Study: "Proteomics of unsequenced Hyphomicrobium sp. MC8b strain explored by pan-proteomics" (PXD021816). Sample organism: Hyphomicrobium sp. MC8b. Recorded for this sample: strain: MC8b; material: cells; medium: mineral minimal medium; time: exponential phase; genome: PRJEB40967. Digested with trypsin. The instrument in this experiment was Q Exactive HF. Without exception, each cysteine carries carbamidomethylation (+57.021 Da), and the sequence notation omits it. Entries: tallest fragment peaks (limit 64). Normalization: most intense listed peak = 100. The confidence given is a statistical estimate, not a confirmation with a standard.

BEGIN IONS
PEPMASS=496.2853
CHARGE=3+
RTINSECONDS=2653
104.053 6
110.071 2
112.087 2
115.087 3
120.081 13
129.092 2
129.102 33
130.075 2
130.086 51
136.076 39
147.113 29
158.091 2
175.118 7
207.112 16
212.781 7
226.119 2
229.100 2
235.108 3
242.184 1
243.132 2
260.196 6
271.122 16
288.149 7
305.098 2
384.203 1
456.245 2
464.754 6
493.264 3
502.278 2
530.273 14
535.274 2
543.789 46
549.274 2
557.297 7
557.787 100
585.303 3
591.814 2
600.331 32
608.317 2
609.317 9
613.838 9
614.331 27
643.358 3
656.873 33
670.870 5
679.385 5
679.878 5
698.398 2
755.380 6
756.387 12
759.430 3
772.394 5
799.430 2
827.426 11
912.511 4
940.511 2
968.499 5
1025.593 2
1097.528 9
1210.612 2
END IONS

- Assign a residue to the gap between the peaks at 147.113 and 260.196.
  Spacing 113.083 -> leucine or isoleucine (L/I), residue mass 113.084.

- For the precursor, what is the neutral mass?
  Multiplying (m/z − 1.00728) by 3 gives a neutral mass of 1485.834 Da.

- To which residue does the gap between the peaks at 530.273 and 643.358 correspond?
  The step is 113.085; leucine or isoleucine (L/I) has residue mass 113.084 and matches it.

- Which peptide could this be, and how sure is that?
  * MRLEIERGELLK - 0.99

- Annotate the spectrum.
  104.053 imm(M); 112.087 imm(R-17); 129.102 y1-18; 130.086 y1-17; 147.113 y1; 242.184 y2-18; 243.132 int LE; 260.196 y2; 271.122 b2-17; 288.149 b2; 384.203 b3-17; 456.245 b7-17^2; 464.754 b7^2; 493.264 b8^2; 502.278 a4; 530.273 b4; 549.274 b9-17^2; 557.787 b9^2; 614.331 b10^2; 643.358 b5; 670.870 b11^2; 755.380 b6-17; 772.394 b6; 968.499 b8-17; 1210.612 b10-17

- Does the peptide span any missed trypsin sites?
  Uncut after R2 and R7; total 2.

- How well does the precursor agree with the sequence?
  With a calculated m/z of 496.2852, the error comes to +0.2 ppm.

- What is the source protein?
  Beta sliding clamp (SAMN04488557_0021, A0A1I7MTF9, Hyphomicrobium facile), residues 1 to 12 (shared; other genes: 1).